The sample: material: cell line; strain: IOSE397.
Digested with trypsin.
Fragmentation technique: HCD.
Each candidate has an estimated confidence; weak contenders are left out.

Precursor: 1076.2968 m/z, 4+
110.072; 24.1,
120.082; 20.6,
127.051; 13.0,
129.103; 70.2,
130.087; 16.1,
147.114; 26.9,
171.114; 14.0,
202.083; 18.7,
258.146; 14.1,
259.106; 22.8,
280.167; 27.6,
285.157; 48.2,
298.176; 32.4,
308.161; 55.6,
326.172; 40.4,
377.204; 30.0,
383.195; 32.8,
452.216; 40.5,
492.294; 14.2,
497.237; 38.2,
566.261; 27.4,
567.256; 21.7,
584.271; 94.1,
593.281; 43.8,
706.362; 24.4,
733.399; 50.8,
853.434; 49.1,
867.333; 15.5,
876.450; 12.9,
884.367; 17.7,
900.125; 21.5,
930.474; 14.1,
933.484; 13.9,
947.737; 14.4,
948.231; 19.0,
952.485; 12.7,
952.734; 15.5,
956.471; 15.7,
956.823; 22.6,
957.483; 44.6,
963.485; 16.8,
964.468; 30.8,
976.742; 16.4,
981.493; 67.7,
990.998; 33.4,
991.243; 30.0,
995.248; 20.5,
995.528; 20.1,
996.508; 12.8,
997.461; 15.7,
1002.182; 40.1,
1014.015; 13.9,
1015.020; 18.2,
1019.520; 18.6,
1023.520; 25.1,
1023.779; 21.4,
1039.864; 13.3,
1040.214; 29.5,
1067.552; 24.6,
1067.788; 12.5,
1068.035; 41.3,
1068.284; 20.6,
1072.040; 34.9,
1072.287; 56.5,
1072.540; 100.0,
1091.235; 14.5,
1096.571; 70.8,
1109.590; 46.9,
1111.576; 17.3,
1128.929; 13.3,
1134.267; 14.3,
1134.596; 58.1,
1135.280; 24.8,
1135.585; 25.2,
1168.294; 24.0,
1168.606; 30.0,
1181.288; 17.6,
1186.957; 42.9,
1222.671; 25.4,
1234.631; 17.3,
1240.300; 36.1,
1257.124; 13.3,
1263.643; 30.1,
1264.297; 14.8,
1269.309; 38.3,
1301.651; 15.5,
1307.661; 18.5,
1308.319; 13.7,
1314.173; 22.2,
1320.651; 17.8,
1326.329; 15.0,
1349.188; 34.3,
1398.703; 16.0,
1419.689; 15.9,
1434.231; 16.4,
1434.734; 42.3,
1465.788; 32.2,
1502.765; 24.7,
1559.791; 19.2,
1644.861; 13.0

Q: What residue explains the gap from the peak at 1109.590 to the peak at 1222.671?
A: The two peaks differ by 113.081; this matches leucine or isoleucine (L/I), residue mass 113.084.

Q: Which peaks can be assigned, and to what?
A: {"147.114": "y1 +K", "377.204": "y3 +TE", "593.281": "y5 +SE", "706.362": "y6 +L", "853.434": "y7 +F", "981.493": "y8 +Q", "1109.590": "y9 +K", "1222.671": "y10 +L", "1465.788": "y13 +GSV", "733.399": "y13++", "957.483": "y17++", "1014.015": "y18++ +L", "1135.585": "y20++ +DK", "1349.188": "y24++", "1398.703": "y25++ +V", "1434.231": "y26++ +A", "1502.765": "y27++ +H", "1002.182": "y27+++", "1039.864": "y28+++ +I", "1096.571": "y30+++ +GL", "1134.267": "y31+++ +I", "1186.957": "y33+++ +GT", "1240.300": "y34+++ +C[+57.0215]", "1269.309": "y35+++ +S", "1326.329": "y37+++ +GN", "326.172": "b3 +[-17.0265]-QTI", "383.195": "b4 +G", "497.237": "b5 +N", "584.271": "b6 +S", "129.103": "y1-H2O", "130.087": "y1-NH3", "258.146": "y2-H2O", "963.485": "y8-H2O", "964.468": "y8-NH3", "308.161": "b3-H2O", "566.261": "b6-H2O", "884.367": "b9-H2O", "298.176": "a3", "1072.040": "parent-NH3++++", "171.114": "int. IG", "202.083": "int. NS", "259.106": "int. GNS", "285.157": "int. IGN", "110.072": "immonium H", "120.082": "immonium F", "1072.287": "parent-NH3++++ 13C", "1072.540": "parent-NH3++++ 13C2", "1434.734": "y26++ 13C"}

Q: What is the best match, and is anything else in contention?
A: [-17.0265]-QTIGNSC[+57.0215]GTIGLIHAVANNQDKLGFEDGSVLKQFLSETEK - 99%

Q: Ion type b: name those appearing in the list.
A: b3, b4, b5 and b6.